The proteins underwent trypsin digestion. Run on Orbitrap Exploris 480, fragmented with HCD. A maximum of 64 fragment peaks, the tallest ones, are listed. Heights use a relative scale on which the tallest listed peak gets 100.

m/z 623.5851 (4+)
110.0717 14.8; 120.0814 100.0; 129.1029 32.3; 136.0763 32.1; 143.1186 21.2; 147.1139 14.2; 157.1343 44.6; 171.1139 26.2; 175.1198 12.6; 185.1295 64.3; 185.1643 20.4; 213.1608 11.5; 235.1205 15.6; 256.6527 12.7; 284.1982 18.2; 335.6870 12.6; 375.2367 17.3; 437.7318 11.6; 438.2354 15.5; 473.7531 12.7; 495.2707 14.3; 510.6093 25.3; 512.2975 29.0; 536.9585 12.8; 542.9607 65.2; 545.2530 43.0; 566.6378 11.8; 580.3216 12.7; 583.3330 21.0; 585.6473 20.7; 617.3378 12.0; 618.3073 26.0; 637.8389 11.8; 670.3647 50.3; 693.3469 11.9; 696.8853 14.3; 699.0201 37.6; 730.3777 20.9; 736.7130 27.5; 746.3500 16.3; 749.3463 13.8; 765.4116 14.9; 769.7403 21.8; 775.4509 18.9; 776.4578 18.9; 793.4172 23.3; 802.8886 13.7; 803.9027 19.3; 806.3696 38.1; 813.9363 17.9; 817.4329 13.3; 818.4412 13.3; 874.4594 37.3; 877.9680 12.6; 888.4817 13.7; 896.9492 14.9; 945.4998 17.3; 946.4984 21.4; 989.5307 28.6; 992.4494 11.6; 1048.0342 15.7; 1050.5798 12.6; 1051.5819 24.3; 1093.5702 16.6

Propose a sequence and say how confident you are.
1. IAVLSSKDAFGQDGLTELKDNAAK, probability 0.99

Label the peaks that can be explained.
* 120.0814 = Imm-F
* 185.1295 = b2+
* 157.1343 = a2+
* 699.0201 = y20+++
* 129.1029 = y1-H2O+
* 989.5307 = y9+
* 736.7130 = y21+++
* 793.4172 = y23+++
* 769.7403 = y22+++
* 730.3777 = y14++
* 803.9027 = y15++
* 284.1982 = b3+
* 1093.5702 = b21-NH3++
* 1048.0342 = y20++
* 896.9492 = y17++
* 495.2707 = y9++
* 147.1139 = y1+
* 888.4817 = y8+
* 580.3216 = y11++
* 693.3469 = y13-NH3++
* 637.8389 = y12++
Likely also present: IGAPHSIVFAGFSAHSLR, charge 3, m/z 623.01; its peaks: b2+ 171.1139, y1+ 175.1198, y3+ 375.2367, y4+ 512.2975, y5+ 583.3330, y6+ 670.3647, b8+ 775.4509, y7+ 817.4329, y8+ 874.4594, y9+ 945.4998, b11+ 1050.5798